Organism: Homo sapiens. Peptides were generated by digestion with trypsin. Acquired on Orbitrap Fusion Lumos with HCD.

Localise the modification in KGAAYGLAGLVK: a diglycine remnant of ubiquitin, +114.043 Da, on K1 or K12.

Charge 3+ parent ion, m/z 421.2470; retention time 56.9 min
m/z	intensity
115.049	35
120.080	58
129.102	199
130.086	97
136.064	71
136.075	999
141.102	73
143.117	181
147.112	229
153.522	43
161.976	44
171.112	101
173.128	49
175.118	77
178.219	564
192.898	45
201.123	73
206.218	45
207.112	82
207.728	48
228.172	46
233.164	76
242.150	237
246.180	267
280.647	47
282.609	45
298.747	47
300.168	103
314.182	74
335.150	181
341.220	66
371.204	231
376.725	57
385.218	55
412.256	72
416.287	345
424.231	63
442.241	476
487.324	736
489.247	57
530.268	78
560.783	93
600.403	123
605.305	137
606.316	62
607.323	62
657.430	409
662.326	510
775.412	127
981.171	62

Looking at b4 at 442.241, y5 at 487.324 and b6 at 662.326, the match is with K1, not with K12. The modified residue is K1: K[GG]GAAYGLAGLVK.

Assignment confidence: 0.99
Fragment annotation: Y immonium (136.08), y5 (487.32), b6 (662.33), b4 (442.24), y7 (657.43), y4 (416.29), y2 (246.18), internal GLA (242.15), b3 (371.20), y1 (147.11), y1-H2O (129.10), internal GL-CO (143.12), b5 (605.31), b7 (775.41), y6 (600.40), b2 (300.17), internal GL (171.11), y1-NH3 (130.09), internal AGLV (341.22), b4-H2O (424.23), y2-H2O (228.17)